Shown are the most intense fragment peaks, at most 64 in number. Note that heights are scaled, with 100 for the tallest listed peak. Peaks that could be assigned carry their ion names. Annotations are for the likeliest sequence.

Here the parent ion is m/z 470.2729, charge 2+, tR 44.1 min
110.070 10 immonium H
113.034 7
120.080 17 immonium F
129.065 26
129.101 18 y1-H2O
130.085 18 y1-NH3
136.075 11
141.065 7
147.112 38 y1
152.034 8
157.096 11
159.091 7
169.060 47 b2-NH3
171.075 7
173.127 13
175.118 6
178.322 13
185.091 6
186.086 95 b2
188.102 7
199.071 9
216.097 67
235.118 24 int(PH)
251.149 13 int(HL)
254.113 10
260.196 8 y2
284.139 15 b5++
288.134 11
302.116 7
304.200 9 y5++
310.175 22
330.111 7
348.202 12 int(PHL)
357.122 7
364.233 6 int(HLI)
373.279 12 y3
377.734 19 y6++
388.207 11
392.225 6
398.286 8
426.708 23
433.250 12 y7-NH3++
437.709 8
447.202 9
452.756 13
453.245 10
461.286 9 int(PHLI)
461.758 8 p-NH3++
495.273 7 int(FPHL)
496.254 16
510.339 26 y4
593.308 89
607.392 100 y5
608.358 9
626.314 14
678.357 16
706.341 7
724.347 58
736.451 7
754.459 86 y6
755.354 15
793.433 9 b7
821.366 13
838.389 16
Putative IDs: {"GQFPHLIK": "99%"}
PTMs: none
Theoretical neutral mass: 938.5338 Da
Mass error: -2.7 ppm
Share of listed intensity explained: 50%
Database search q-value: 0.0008
Residues whose order the peaks leave open: G1-Q2

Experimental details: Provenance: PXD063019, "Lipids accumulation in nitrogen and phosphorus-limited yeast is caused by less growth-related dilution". The study covers Yarrowia lipolytica and Rhodotorula toruloides. Sample details: strain: IFO0880; material: cells; method: label-free data-dependent acquisition, Orbitrap Fusion Lumos. The proteins were cleaved with trypsin. Fragmentation was done with HCD.